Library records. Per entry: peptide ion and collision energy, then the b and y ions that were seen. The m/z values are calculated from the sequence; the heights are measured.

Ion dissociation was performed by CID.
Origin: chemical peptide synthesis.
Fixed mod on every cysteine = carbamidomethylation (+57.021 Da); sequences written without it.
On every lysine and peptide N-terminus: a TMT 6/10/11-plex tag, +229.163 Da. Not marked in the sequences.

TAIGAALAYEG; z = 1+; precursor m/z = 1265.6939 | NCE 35
• [402.2550, 8] = b2
• [515.3391, 20] = b3
• [572.3605, 25] = b4
• [643.3976, 36] = b5
• [714.4348, 66] = b6
• [827.5188, 80] = b7
• [864.4462, 2] = y9
• [898.5559, 100] = b8
• [935.4833, 2] = y10
• [1061.6193, 55] = b9
• [1190.6619, 91] = b10

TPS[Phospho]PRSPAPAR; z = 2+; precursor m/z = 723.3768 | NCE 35
• [331.2179, 12] = b1
• [343.2088, 5] = y3
• [377.7196, 1] = y7^2
• [426.2459, 5] = y8^2
• [428.2707, 1] = b2
• [468.2311, 2] = b6^2
• [509.7451, 21] = y9^2
• [511.2987, 10] = y5
• [552.2761, 6] = b8^2
• [558.2715, 14] = y10^2
• [595.2690, 7] = b3
• [598.3307, 8] = y6
• [600.8024, 8] = b9^2
• [636.3210, 6] = b10^2
• [692.3218, 100] = b4
• [848.4229, 3] = b5
• [851.4846, 22] = y8
• [935.4549, 1] = b6
• [1018.4830, 6] = y9
• [1103.5448, 3] = b8
• [1115.5358, 14] = y10
• [1271.6346, 5] = b10

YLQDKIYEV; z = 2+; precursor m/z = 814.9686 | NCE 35
• [393.2336, 12] = b1
• [506.3176, 8] = b2
• [553.8342, 29] = b5^2
• [610.3762, 49] = b6^2
• [634.3762, 9] = b3
• [691.9078, 39] = b7^2
• [749.4031, 62] = b4
• [756.4291, 100] = b8^2
• [880.5341, 49] = y5
• [995.5611, 8] = y6
• [1106.6610, 4] = b5
• [1123.6196, 9] = y7
• [1219.7451, 2] = b6
• [1236.7037, 12] = y8

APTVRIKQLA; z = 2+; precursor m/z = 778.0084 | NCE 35
• [301.2073, 37] = b1
• [479.3240, 2] = y6^2
• [499.3078, 5] = b3
• [528.8582, 7] = y7^2
• [598.3762, 12] = b4
• [612.9133, 30] = b7^2
• [627.9084, 48] = y9^2
• [676.9426, 82] = b8^2
• [688.4555, 38] = y4
• [733.4846, 100] = b9^2
• [754.4773, 17] = b5
• [801.5396, 12] = y5
• [867.5613, 7] = b6
• [957.6407, 5] = y6
• [1056.7091, 3] = y7
• [1157.7567, 2] = y8
• [1224.8192, 3] = b7
• [1254.8096, 78] = y9

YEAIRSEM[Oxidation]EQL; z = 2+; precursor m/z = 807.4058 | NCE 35
• [393.2336, 29] = b1
• [522.2761, 29] = b2
• [539.7902, 29] = b7^2
• [593.3132, 14] = b3
• [677.8292, 71] = b9^2
• [706.3973, 29] = b4
• [741.8585, 100] = b10^2
• [1092.5354, 14] = y9

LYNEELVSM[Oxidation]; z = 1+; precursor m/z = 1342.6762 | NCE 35
• [506.3176, 3] = b2
• [620.3605, 4] = b3
• [749.4031, 11] = b4
• [878.4457, 36] = b5
• [991.5298, 61] = b6
• [1090.5981, 100] = b7
• [1177.6302, 36] = b8

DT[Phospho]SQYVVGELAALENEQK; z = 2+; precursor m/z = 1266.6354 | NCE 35
• [376.2757, 4] = y1
• [504.3343, 3] = y2
• [526.2112, 3] = b2
• [622.8560, 1] = y9^2
• [633.3769, 3] = y3
• [741.3018, 3] = b4
• [747.4199, 8] = y4
• [765.4222, 1] = y12^2
• [814.9565, 1] = y13^2
• [876.4624, 33] = y5
• [896.4882, 2] = y14^2
• [904.3651, 100] = b5
• [960.5174, 3] = y15^2
• [989.5465, 10] = y6
• [1003.4335, 12] = b6
• [1004.0334, 13] = y16^2
• [1060.5836, 19] = y7
• [1094.5404, 2] = y17^2
• [1102.5020, 12] = b7
• [1131.6207, 15] = y8
• [1159.5234, 3] = b8
• [1244.7048, 15] = y9
• [1288.5660, 3] = b9
• [1373.7474, 4] = y10
• [1401.6500, 5] = b10
• [1430.7688, 25] = y11
• [1472.6871, 6] = b11
• [1529.8373, 12] = y12
• [1543.7242, 3] = b12
• [1628.9056, 8] = y13
• [1656.8083, 3] = b13
• [1785.8510, 2] = b14
• [1791.9690, 5] = y14
• [1920.0276, 2] = y15

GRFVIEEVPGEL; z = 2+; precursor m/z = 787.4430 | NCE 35
• [318.1660, 2] = y3
• [415.2187, 41] = y4
• [443.2928, 2] = b2
• [466.2818, 11] = b6^2
• [514.2871, 6] = y5
• [530.8030, 30] = b7^2
• [580.3373, 50] = b8^2
• [590.3612, 1] = b3
• [628.8636, 16] = b9^2
• [643.3297, 7] = y6
• [644.3508, 4] = y11^2
• [657.3744, 18] = b10^2
• [689.4296, 4] = b4
• [721.8957, 100] = b11^2
• [772.3723, 3] = y7
• [802.5137, 5] = b5
• [931.5563, 9] = b6
• [1060.5989, 31] = b7
• [1131.5933, 11] = y10
• [1159.6672, 84] = b8
• [1313.7415, 2] = b10

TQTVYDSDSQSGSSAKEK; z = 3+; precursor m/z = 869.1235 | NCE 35
• [331.2179, 4] = b1
• [376.2757, 8] = y1
• [431.7917, 2] = y3^2
• [459.2765, 6] = b2
• [467.3103, 3] = y4^2
• [505.3183, 6] = y2
• [510.8263, 5] = y5^2
• [554.3423, 4] = y6^2
• [560.3242, 11] = b3
• [582.8531, 9] = y7^2
• [626.3691, 12] = y8^2
• [659.3926, 22] = b4
• [690.3984, 4] = y9^2
• [733.9144, 100] = y10^2
• [791.4279, 5] = y11^2
• [822.4559, 10] = b5
• [834.9438, 72] = y12^2
• [862.5762, 3] = y3
• [892.4573, 5] = y13^2
• [933.6133, 6] = y4
• [937.4828, 44] = b6
• [973.9890, 24] = y14^2
• [1020.6454, 6] = y5
• [1023.5232, 10] = y15^2
• [1024.5149, 5] = b7
• [1051.0261, 11] = b16^2
• [1074.0470, 12] = y16^2
• [1107.6774, 5] = y6
• [1115.5474, 18] = b17^2
• [1138.0763, 8] = y17^2
• [1139.5417, 37] = b8
• [1164.6989, 9] = y7
• [1226.5739, 45] = b9
• [1251.7308, 8] = y8
• [1354.6324, 4] = b10
• [1441.6644, 2] = b11
• [1466.8215, 3] = y10
• [1668.8805, 2] = y12